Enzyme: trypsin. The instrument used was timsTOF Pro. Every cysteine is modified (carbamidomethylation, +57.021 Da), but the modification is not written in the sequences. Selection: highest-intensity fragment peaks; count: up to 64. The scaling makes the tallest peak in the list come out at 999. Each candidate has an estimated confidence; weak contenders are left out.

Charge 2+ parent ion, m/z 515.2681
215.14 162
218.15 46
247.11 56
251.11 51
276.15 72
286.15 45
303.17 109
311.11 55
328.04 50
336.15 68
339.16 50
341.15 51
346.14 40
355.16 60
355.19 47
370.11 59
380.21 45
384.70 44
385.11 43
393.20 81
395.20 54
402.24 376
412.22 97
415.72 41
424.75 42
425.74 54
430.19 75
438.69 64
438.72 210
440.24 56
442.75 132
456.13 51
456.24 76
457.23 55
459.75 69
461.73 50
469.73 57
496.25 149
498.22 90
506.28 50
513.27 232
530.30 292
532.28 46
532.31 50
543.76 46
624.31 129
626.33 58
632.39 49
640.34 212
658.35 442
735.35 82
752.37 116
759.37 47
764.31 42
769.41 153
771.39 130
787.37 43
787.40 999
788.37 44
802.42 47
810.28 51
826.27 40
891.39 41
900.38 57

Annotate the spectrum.
y2 303.17
y3 402.24
y4 530.30
y5 658.35
y6 787.40
y2-NH3 286.15
y4-NH3 513.27
a2 215.14

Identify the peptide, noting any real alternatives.
EIEQQVQR
Match confidence: 0.99